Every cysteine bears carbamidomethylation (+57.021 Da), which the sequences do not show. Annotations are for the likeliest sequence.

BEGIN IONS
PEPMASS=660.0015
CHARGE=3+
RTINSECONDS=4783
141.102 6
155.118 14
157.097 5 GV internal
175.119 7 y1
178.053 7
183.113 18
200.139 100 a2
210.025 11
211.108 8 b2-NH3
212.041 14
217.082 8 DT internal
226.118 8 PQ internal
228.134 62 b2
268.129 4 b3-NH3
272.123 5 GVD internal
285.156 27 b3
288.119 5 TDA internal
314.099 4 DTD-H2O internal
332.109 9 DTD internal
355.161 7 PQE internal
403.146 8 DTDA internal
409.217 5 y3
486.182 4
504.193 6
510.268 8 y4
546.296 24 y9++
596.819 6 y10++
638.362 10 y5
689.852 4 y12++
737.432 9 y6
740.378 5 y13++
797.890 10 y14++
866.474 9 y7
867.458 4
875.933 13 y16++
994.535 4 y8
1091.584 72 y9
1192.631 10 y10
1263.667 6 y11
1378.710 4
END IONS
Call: NLGVDTDATPQEVKTAYR (secure)
Formula: C84H136N24O31 | Precursor error: +1.2 ppm | Cleavages seen: 15 of 17 | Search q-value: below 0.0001 | From protein: Dnaj-like protein (LtaPh_3011400, A0A640KMY6) | Residues: 74-91 | Protein's organism: Leishmania tarentolae | Stretches of unproven order: N1-L2, A16-Y17

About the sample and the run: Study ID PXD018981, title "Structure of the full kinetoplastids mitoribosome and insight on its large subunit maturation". Species listed for the study: Leishmania tarentolae and Trypanosoma cruzi cruzi. Proteins precipitated in cold ammonium acetate/methanol, digested with trypsin, analysed by nanoLC-MS/MS on a Q Exactive Plus with EASY-nanoLC 1000, label-free. Proteolysis: trypsin. Fragmentation = HCD.